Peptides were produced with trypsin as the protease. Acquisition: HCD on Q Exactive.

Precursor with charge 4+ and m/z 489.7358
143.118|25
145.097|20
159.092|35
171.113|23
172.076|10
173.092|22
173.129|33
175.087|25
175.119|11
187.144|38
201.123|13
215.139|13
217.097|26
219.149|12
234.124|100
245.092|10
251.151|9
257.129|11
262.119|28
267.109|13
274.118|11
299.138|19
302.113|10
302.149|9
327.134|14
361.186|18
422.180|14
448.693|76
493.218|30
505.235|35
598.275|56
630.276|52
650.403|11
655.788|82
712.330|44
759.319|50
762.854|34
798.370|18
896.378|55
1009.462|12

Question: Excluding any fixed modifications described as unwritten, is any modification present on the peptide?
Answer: Yes, the peptide has carbamidomethylation on C14.

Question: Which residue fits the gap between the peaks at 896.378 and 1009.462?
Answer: The match is leucine or isoleucine (L/I): gap 113.084, residue mass 113.084.

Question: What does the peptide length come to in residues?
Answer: It contains 16 residues.

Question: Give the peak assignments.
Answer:
| m/z | ion |
|---|---|
| 143.118 | VA-CO internal |
| 145.097 | AT-CO internal |
| 159.092 | immonium W |
| 171.113 | VA internal |
| 173.092 | AT internal |
| 175.119 | y(1) |
| 187.144 | TL-CO internal |
| 215.139 | TL internal |
| 234.124 | a(2) |
| 245.092 | b(2)-NH3 |
| 251.151 | LH internal |
| 262.119 | b(2) |
| 267.109 | HE internal |
| 274.118 | DW-CO internal |
| 302.113 | DW internal |
| 361.186 | b(3) |
| 422.180 | y(3) |
| 448.693 | y(7)++ |
| 493.218 | y(4) |
| 505.235 | y(8)++ |
| 598.275 | y(9)++ |
| 630.276 | y(5) |
| 655.788 | y(10)++ |
| 712.330 | y(11)++ |
| 759.319 | y(6) |
| 762.854 | y(12)++ |
| 798.370 | y(13)++ |
| 896.378 | y(7) |
| 1009.462 | y(8) |

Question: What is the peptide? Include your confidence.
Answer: NFVATLDWLHEHAC(cam)SR
Confidence: 99%

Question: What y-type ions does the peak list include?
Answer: y1, y3, y4, y5, y6, y7, y8, y9, y10, y11, y12 and y13.